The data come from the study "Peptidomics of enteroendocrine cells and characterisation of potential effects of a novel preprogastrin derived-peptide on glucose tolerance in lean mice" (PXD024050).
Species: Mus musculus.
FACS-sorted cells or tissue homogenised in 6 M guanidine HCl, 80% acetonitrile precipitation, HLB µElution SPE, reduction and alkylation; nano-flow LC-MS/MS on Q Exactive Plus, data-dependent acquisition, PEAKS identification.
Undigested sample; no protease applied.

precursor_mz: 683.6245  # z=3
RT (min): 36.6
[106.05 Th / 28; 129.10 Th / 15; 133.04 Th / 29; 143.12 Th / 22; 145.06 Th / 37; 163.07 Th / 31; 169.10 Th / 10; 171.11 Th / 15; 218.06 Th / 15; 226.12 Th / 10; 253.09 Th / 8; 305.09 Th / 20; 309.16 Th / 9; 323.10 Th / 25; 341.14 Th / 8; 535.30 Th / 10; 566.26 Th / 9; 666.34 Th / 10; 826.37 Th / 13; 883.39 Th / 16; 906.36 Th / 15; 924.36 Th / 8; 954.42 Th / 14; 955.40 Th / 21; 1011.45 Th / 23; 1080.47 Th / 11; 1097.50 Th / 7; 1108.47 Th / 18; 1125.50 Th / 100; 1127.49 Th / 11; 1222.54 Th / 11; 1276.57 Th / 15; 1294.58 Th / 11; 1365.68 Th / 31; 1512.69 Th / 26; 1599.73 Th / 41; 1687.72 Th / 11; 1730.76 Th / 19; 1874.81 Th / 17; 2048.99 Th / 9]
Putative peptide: AVINHMC(cam)GAGNPAGTSSTC(cam)GS (prob. 99%)
Modified residues: carbamidomethylation on C7 and carbamidomethylation on C19
Formula: C79H129N27O31S3
Calculated mass: 2047.8510 Da
Error: +0.3 ppm
Intensity explained: 63%
Bond coverage: 12 of 20
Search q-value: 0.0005
Measured neutral mass: 2047.852 Da
Order not shown by the fragments: A1-V2, I3-H5, A13-T18
Matched peaks:
y1	106.05
imm(C(cam))	133.04
a2	143.12
y2-18	145.06
y2	163.07
PA internal	169.10
b2	171.11
C(cam)G internal	218.06
PAG internal	226.12
y3-18	305.09
y3	323.10
b5	535.30
b6	666.34
b7	826.37
b8	883.39
y10-18	906.36
b9	954.42
b10	1011.45
a11	1097.50
b11-17	1108.47
b11	1125.50
b12	1222.54